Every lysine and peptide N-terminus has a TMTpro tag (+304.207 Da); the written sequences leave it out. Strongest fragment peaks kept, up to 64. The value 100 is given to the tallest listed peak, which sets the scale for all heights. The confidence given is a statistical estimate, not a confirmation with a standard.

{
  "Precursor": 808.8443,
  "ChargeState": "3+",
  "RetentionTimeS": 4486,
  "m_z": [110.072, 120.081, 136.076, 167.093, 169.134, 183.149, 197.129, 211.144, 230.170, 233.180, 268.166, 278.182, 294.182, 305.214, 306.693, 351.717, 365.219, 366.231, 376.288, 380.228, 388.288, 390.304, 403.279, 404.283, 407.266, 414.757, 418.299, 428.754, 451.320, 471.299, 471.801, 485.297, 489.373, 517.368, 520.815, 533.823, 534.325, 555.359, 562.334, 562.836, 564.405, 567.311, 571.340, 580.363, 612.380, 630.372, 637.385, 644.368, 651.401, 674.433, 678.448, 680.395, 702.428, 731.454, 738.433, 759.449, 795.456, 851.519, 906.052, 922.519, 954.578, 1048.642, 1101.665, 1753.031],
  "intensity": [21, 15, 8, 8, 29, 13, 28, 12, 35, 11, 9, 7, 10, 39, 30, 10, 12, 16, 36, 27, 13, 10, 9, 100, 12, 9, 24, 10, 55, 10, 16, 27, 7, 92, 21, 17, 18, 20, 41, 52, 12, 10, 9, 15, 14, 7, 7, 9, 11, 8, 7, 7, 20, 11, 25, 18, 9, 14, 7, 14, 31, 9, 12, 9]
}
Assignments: 451.32 y1; 564.41 y2; 678.45 y3; 922.52 y5; 906.05 y10++; 954.58 y11++; 404.28 b1; 517.37 b2; 376.29 a1; 489.37 a2; 294.18 int PPV; 407.27 int LPPV; 120.08 immonium F; 305.21 cleaved tag
Likeliest peptide: VLPPVIFKDENLK (firm)
PTMs: only the fixed ones
Formula: C96[13C]21H193N19[15N]6O28
Calculated mass: 2423.4974 Da
Share of listed intensity explained: 35%
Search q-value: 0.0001
Source protein: Small ribosomal subunit protein mS22 (Mrps22, Q9CXW2)
Stretches of unproven order: P4-K8, D9-E10

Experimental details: The sample derives from Mus musculus. Experimental condition: run type: fraction series; material: liver; fraction: 15. The enzyme used for digestion was trypsin. Fragmentation: HCD; instrument: Orbitrap Exploris 480.